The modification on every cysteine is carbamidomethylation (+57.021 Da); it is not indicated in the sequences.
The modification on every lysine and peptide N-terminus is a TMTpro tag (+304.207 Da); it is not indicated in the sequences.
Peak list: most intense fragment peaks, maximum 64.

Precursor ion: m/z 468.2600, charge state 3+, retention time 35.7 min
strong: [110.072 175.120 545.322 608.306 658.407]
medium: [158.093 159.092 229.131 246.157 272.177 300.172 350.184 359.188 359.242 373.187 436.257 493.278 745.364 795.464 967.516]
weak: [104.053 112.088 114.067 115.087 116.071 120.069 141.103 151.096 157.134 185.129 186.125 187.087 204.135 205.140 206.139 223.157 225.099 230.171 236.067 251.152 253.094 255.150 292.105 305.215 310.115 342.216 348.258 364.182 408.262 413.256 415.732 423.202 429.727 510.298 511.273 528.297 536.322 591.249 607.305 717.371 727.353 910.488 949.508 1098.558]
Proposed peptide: MGDHLWIAR
Confidence: high, 99%
Mods: only the fixed ones; Formula: C57[13C]7H100N16[15N]2O15S; Matched intensity: 86%; From protein: Glutamine synthetase (Glul, P15105); Residues: 214-222; Stretches of unproven order: none
Fragment assignments: 175.120 (y1); 246.157 (y2); 359.242 (y3); 545.322 (y4); 658.407 (y5); 795.464 (y6); 910.488 (y7); 967.516 (y8); 436.257 (b1); 493.278 (b2); 608.306 (b3); 745.364 (b4); 373.187 (b4++); 429.727 (b5++); 158.093 (y1-NH3); 229.131 (y2-NH3); 342.216 (y3-NH3); 528.297 (y4-NH3); 949.508 (y8-H2O); 727.353 (b4-H2O); 364.182 (b4-H2O++); 408.262 (a1); 717.371 (a4); 157.134 (int IA-CO); 185.129 (int IA); 223.157 (int HL-CO); 225.099 (int DH-CO); 251.152 (int HL); 253.094 (int DH); 272.177 (int LW-CO); 300.172 (int LW); 310.115 (int GDH); 413.256 (int LWI); 423.202 (int GDHL); 104.053 (imm(M)); 110.072 (imm(H)); 112.088 (imm(R-NH3)); 159.092 (imm(W)); 305.215 (intact tag)

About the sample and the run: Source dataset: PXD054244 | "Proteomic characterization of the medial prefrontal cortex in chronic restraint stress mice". Organism of origin: Mus musculus. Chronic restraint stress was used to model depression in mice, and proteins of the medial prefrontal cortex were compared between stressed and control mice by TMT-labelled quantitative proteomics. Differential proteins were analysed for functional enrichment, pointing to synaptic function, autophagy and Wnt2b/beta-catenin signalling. The sample: material: medial prefrontal cortex. Digest: trypsin. Measurements were performed with Orbitrap Fusion Lumos as the instrument.